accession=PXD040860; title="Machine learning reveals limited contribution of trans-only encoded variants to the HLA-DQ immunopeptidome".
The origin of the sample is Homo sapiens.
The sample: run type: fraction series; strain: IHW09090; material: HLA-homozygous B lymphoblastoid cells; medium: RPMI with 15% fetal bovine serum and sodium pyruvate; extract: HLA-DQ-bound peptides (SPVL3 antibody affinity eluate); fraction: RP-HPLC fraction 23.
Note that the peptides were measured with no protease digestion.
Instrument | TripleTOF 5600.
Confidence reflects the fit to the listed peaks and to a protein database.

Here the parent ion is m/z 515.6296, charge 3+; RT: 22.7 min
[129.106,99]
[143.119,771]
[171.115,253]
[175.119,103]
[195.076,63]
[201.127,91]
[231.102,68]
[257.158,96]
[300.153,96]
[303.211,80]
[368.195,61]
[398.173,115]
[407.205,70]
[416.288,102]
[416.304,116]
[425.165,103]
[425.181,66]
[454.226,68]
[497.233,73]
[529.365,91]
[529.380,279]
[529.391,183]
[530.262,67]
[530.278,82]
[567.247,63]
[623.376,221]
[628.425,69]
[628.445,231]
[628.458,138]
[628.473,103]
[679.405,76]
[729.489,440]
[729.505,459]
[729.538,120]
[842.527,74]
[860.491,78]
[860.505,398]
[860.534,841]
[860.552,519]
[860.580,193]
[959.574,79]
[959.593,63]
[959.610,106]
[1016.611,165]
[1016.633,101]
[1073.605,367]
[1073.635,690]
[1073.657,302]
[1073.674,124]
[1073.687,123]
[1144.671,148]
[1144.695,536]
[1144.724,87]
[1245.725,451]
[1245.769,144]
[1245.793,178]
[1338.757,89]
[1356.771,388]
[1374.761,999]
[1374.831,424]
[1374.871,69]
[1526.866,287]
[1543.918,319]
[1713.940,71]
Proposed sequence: GIETAGGVMTVLIKR (firm, 99%)
Modifications: none
Mass error: -5.6 ppm
Backbone bonds with an ion: 13 of 14
From protein: Heat shock cognate 71 kDa protein (HSPA8, P11142)
Location: 402-416
Organism: Homo sapiens
Neutral mass: 1543.867 Da
Marked peaks: 175.119 y1 +R | 303.211 y2 +K | 416.304 y3 +I | 529.380 y4 +L | 628.445 y5 +V | 729.505 y6 +T | 860.534 y7 +M | 959.610 y8 +V | 1016.633 y9 +G | 1073.657 y10 +G | 1144.695 y11 +A | 1245.725 y12 +T | 623.376 y12 2+ | 1374.761 y13 +E | 171.115 b2 +GI | 300.153 b3 +E | 842.527 y7-H2O | 1356.771 y13-H2O | 454.226 b5-H2O | 143.119 a2